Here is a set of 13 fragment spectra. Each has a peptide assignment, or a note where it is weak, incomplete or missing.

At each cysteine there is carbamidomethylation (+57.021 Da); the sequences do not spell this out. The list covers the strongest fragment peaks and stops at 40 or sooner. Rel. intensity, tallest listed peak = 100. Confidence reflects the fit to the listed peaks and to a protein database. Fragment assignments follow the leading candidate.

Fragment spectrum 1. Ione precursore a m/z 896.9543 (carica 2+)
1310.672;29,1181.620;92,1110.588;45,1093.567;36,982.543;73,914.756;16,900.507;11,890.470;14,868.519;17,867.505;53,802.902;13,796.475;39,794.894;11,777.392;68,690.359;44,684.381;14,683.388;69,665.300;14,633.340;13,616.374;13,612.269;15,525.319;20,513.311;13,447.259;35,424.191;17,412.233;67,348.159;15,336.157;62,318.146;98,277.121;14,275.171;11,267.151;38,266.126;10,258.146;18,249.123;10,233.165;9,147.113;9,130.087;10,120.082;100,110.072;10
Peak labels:
  147.113 y1+
  275.171 y2+
  412.233 y3+
  525.319 y4+
  683.388 y6+
  796.475 y7+
  867.505 y8+
  982.543 y9+
  1110.588 y10+
  1181.620 y11+
  1310.672 y12+
  802.902 y14++
  336.157 b3+
  612.269 b5+
  130.087 y1-NH3+
  258.146 y2-NH3+
  1093.567 y10-NH3+
  318.146 b3-H2O+
  665.300 b6-H2O+
  249.123 internal TF
  266.126 internal HQ
  277.121 internal FE
  348.159 internal FEA
  424.191 internal FFE
  110.072 Imm-H
  120.082 Imm-F
Interpretation: STFFEAQDALSAIHQK
Estimated probability: 0.99
Modified residues: none | Backbone bonds with an ion: 13 of 15 | Source protein: Exocyst complex component 2 (EXOC2, Q96KP1) | Observed mass: 1791.894 Da

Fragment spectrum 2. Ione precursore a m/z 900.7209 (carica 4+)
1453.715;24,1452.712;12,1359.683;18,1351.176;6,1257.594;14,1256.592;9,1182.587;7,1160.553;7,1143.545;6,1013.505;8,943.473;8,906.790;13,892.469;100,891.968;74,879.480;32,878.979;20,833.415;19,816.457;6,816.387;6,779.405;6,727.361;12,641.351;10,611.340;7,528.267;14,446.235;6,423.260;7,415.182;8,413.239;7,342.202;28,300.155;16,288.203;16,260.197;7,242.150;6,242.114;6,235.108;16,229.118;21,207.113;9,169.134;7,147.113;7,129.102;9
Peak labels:
  147.113 y1+
  446.235 y4+
  816.457 y7+
  1160.553 y10+
  1182.587 y20++
  1359.683 y24++
  906.790 y24+++
  229.118 b2+
  342.202 b3+
  641.351 b6+
  129.102 y1-H2O+
  1351.176 y24-NH3++
  242.114 internal PGS
  300.155 internal IDA
  413.239 internal LIDA
Interpretation: LDLIDAIQPGSINYDLLKTENLNDDEKLNNAK
Estimated probability: 0.90
Modified residues: none | Backbone bonds with an ion: 9 of 31 | Source protein: Plastin-2 (LCP1, P13796) | Observed mass: 3598.854 Da

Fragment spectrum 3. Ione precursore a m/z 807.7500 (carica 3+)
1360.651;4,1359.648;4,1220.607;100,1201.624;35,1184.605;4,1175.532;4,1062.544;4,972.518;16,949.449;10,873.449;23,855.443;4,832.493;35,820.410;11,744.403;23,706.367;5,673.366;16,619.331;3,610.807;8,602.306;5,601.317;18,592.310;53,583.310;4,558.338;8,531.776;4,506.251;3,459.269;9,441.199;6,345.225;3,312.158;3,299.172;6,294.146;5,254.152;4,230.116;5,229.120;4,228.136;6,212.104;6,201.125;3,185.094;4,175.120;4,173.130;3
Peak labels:
  506.251 y4+
  619.331 y5+
  706.367 y6+
  820.410 y7+
  949.449 y8+
  1062.544 y9+
  531.776 y9++
  1220.607 y11+
  610.807 y11++
  1201.624 b10+
  601.317 b10++
  602.306 y5-NH3+
  1184.605 b10-NH3+
  592.310 b10-H2O++
  173.130 internal LS-CO
  201.125 internal LS
Interpretation: [Carbamyl]-IELQSQLSMKASLENSLEETK
Estimated probability: 0.90
Modified residues: carbamylation on the N-terminus | Backbone bonds with an ion: 7 of 20 | Observed mass: 2420.228 Da

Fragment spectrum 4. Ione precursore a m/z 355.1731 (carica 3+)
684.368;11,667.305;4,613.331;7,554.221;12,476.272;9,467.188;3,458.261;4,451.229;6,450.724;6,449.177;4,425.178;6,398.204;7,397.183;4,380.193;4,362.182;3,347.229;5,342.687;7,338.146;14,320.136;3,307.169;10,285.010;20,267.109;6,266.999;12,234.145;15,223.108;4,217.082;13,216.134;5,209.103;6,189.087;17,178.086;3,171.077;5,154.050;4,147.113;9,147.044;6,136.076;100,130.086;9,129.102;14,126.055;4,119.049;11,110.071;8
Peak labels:
  147.113 y1+
  234.145 y2+
  347.229 y3+
  476.272 y4+
  613.331 y5+
  307.169 y5++
  684.368 y6+
  342.687 y6++
  450.724 y8++
  129.102 y1-H2O+
  130.086 y1-NH3+
  216.134 y2-H2O+
  458.261 y4-H2O+
  398.204 y7-H2O++
  223.108 a2+
  189.087 internal SE-CO
  209.103 internal AH
  217.082 internal SE
  267.109 internal HE
  320.136 internal EAH-H2O
  338.146 internal EAH
  362.182 internal HEI-H2O
  380.193 internal HEI
  425.178 internal SEAH
  451.229 internal AHEI
  467.188 internal EAHE
  110.071 Imm-H
  136.076 Imm-Y
Interpretation: YSEAHEISK
Estimated probability: 0.99
Modified residues: none | Backbone bonds with an ion: 7 of 8 | Source protein: 14-3-3 protein gamma (YWHAG, P61981) | Observed mass: 1062.497 Da

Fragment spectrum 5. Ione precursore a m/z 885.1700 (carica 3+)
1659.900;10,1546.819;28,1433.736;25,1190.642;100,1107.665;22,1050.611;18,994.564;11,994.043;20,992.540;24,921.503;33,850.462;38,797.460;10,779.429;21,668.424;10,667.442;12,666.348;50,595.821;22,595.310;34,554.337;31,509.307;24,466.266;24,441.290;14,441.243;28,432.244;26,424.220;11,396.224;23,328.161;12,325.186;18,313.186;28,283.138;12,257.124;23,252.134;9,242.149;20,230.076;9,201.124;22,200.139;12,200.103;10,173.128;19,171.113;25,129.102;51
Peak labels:
  432.244 y4+
  595.310 y5+
  666.348 y6+
  779.429 y7+
  850.462 y8+
  921.503 y9+
  992.540 y10+
  1190.642 y12+
  595.821 y12++
  1433.736 y14+
  1546.819 y15+
  1659.900 y16+
  994.564 b20++
  129.102 a2+
  171.113 internal GL
  242.149 internal IAG
Interpretation: GVIAGLN[Deamidated]VLRIINEPTAAAIAYGLDK
Estimated probability: 0.60
Next best: GVIAGLNVLRIINEPTAAAIAYGLDK with an M+1 precursor (0.20); GVIAGLNVLRIIN[Deamidated]EPTAAAIAYGLDK (0.10)
Source protein: Heat shock 70 kDa protein 1-like (HSPA1L, P34931) | Observed mass: 2652.488 Da

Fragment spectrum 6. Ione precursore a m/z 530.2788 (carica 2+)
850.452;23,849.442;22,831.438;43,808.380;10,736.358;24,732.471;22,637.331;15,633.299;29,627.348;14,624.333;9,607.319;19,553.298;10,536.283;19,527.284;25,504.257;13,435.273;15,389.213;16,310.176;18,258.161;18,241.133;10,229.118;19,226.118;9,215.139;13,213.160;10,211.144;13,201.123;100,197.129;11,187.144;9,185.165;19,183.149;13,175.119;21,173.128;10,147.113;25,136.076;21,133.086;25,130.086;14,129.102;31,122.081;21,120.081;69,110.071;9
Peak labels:
  147.113 y1+
  389.213 y4+
  536.283 y5+
  607.319 y6+
  736.358 y7+
  849.442 y8+
  129.102 y1-H2O+
  130.086 y1-NH3+
  201.123 y2-NH3+
  831.438 y8-H2O+
  120.081 Imm-F
  850.452 y8+ isotope
Interpretation: [Acetyl]-PALEAFGNAK
Estimated probability: 0.95
Modified residues: acetylation on the N-terminus | Backbone bonds with an ion: 6 of 9 | Observed mass: 1058.543 Da

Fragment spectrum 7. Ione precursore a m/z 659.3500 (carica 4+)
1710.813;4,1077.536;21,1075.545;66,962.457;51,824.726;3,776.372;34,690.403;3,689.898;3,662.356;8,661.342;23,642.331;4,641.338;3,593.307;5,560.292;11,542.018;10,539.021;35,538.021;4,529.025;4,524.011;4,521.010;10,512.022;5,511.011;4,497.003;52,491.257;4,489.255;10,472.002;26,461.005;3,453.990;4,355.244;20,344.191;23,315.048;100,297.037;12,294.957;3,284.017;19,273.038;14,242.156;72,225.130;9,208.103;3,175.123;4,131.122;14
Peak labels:
  208.103 y3-NH3++
Interpretation: KTLLVDNKCFVLQLWDTAGQER
Estimated probability: 0.45
Observed mass: 2633.371 Da

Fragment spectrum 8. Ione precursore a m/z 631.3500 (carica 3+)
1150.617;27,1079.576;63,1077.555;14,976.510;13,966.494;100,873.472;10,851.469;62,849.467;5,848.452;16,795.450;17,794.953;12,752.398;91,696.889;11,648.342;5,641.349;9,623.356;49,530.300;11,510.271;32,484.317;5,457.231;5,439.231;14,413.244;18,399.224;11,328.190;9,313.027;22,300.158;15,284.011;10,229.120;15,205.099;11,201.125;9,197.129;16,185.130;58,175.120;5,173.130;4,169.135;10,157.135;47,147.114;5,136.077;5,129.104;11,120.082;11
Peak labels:
  175.120 y1+
  439.231 y3+
  510.271 y4+
  623.356 y5+
  752.398 y6+
  851.469 y7+
  966.494 y8+
  1079.576 y9+
  1150.617 y10+
  795.450 b7-H2O+
  129.104 a1+
  157.135 internal LA-CO
  185.130 internal LA
  201.125 internal LD-CO
  229.120 internal LD
  300.158 internal ALD
  328.190 internal LDV
  399.224 internal ALDV
  413.244 internal LALD
  457.231 internal LDVE
  136.077 Imm-Y
Interpretation: [Carbamyl]-LMNVKLALDVEIATYR
Estimated probability: 0.99
Modified residues: carbamylation on the N-terminus | Backbone bonds with an ion: 9 of 15 | Observed mass: 1891.028 Da

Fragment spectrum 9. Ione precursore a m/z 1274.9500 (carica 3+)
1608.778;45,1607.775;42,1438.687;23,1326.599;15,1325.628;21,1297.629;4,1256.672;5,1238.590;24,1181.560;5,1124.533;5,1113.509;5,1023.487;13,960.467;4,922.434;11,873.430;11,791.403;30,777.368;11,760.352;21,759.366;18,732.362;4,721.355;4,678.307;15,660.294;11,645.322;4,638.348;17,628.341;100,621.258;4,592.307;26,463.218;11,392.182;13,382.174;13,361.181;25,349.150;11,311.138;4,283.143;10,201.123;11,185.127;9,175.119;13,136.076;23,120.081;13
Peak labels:
  175.119 y1+
  361.181 y3+
  628.341 y6+
  791.403 y7+
  922.434 y8+
  1023.487 y9+
  1124.533 y10+
  1181.560 y11+
  1238.590 y12+
  1325.628 y13+
  1438.687 y14+
  463.218 b4+
  1608.778 b13+
  185.127 internal IA
  201.123 internal SI
  349.150 internal YAN
  392.182 internal DLY
  120.081 Imm-F
  136.076 Imm-Y
Interpretation: FN[Deamidated]SIMKCDVDIRKDLYANTVLSGGTTMYPGIADR
Estimated probability: 0.50
Next best: FNSIMKCDVDIRKDLYAN[Deamidated]TVLSGGTTMYPGIADR (0.35); FNSIMKCDVDIRKDLYANTVLSGGTTMYPGIADR with an M+1 precursor (0.05)
Observed mass: 3821.828 Da

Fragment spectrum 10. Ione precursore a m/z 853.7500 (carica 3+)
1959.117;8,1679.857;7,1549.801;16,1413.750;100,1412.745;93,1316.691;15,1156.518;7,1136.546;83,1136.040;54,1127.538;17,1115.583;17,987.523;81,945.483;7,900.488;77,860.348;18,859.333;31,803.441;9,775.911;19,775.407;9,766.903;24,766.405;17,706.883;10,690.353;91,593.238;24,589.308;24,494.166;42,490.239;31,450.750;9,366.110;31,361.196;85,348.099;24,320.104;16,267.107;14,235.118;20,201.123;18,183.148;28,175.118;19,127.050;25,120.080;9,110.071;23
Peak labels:
  175.118 y1+
  361.196 y2+
  490.239 y3+
  589.308 y4+
  690.353 y5+
  803.441 y6+
  900.488 y7+
  450.750 y7++
  987.523 y8+
  1115.583 y9+
  1412.745 y12+
  706.883 y12++
  1549.801 y13+
  775.407 y13++
  766.405 y13-H2O++
  766.903 y13-NH3++
  201.123 a2+
  235.118 internal HP
  267.107 internal EH
  110.071 Imm-H
  775.911 y13++ isotope
  1413.750 y12+ isotope
Interpretation: DIYTCQVEHPSLQSPITVEWR with an M+1 precursor
Estimated probability: 0.90
Modified residues: only the fixed ones | Backbone bonds with an ion: 11 of 20 | Source protein: HLA class II histocompatibility antigen, DQ beta 2 chain (HLA-DQB2, P05538) | Observed mass: 2558.228 Da (M+1 peak)

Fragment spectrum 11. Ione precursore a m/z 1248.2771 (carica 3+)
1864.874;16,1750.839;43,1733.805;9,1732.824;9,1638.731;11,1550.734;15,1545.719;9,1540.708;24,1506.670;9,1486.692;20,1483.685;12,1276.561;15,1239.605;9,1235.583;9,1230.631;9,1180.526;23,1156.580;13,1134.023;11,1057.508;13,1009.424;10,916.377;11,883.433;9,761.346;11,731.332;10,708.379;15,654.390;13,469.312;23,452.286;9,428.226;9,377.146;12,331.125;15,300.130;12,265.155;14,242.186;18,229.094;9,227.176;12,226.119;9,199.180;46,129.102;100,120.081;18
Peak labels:
  265.155 y2+
  1180.526 y10+
  1483.685 y13+
  1540.708 y14+
  1750.839 y16+
  1864.874 y17+
  227.176 b2+
  469.312 b4+
  654.390 b6+
  1235.583 b11+
  1550.734 b14+
  883.433 b16++
  1732.824 y16-H2O+
  1733.805 y16-NH3+
  452.286 b4-NH3+
  199.180 a2+
  229.094 internal NN
  242.186 internal IK
  300.130 internal NNA
  331.125 internal TND
  377.146 internal NDF
  428.226 internal KNNA
  120.081 Imm-F
Interpretation: LIKNNASTDYDLSDKSINPLGGFVHYGEVTNDFV
Estimated probability: 0.90
Modified residues: none | Backbone bonds with an ion: 12 of 33 | Source protein: Large ribosomal subunit protein uL3 (RPL3, P39023) | Observed mass: 3741.809 Da

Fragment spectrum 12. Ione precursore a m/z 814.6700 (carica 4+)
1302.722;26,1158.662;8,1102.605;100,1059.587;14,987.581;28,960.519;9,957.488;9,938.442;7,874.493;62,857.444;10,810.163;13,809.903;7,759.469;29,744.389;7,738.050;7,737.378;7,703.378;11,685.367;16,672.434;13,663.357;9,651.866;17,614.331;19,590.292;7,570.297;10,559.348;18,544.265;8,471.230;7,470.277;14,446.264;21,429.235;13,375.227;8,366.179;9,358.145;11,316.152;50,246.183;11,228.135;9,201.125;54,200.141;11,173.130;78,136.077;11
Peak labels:
  246.183 y2+
  375.227 y3+
  446.264 y4+
  559.348 y5+
  672.434 y6+
  759.469 y7+
  874.493 y8+
  987.581 y9+
  1102.605 y10+
  429.235 y4-NH3+
  810.163 prec-H2O++++
  173.130 internal LS-CO
  200.141 internal NL-CO
  201.125 internal LS
  228.135 internal NL
  316.152 internal LDS
Interpretation: QTHVSNTNVVLSM[Oxidation]DNNRNLDLDSIIAEVK
Estimated probability: 0.90
Modified residues: oxidation on M13 | Backbone bonds with an ion: 9 of 28 | Source protein: Keratin, type II cytoskeletal 79 (KRT79, Q5XKE5) | Observed mass: 3254.651 Da

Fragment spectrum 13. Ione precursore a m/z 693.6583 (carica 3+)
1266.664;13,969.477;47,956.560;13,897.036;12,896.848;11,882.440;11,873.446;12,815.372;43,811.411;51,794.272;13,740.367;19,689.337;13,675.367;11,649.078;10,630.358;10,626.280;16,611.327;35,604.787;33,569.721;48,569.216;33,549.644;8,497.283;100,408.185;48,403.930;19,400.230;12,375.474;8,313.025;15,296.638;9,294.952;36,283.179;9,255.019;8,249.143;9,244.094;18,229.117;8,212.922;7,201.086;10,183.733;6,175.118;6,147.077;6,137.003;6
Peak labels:
  175.118 y1+
  400.230 y3+
  497.283 y4+
  249.143 y4++
  611.327 y5+
  740.367 y6+
  811.411 y7+
  882.440 y8+
  969.477 y9+
  244.094 b3-H2O+
  794.272 b9-NH3+
  147.077 a2+
  201.086 internal AE
Interpretation: SSSSSSSSNSLVSAAENPPQR
Estimated probability: 0.90
Modified residues: none | Backbone bonds with an ion: 8 of 20 | Observed mass: 2077.953 Da

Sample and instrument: The sample is from Homo sapiens. Fragmentation mode: HCD.